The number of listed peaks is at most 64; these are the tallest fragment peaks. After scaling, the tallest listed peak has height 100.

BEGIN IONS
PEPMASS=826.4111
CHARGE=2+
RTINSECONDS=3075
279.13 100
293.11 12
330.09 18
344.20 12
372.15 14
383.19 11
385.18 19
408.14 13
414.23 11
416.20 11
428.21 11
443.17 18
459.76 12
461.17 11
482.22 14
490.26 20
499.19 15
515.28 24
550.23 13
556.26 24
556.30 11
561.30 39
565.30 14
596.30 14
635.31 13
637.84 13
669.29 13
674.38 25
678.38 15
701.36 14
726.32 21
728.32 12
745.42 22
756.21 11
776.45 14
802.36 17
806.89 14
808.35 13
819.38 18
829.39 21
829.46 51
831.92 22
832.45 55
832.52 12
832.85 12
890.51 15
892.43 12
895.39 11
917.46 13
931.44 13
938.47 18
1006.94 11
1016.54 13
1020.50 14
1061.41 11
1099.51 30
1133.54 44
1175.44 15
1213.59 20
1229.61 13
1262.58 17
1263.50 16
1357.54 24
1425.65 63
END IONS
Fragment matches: y4 = 490.26; y5 +A = 561.30; y6 +L = 674.38; y7 +A = 745.42; y8 +S = 832.45; y11 +DGE = 1133.54; y12 +E = 1262.58; y13 +Y = 1425.65; b7-18 = 802.36; internal YED = 408.14
Interpretation: ILYEDGESALASLDR
Confidence: 99%
Modified residues: none | Theoretical neutral mass: 1650.8101 Da | Mass error: -1.5 ppm | Backbone bonds with an ion: 8 of 14 | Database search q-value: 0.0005 | Neutral mass: 1650.808 Da | Order not shown by the fragments: D5-E7, S12-R15

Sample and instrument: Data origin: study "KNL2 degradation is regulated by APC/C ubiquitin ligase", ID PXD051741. The sample derives from Arabidopsis thaliana. Sample conditions: extract: IgG bead affinity purification, in-gel tryptic digest. The digesting enzyme was trypsin. Source instrument: maXis.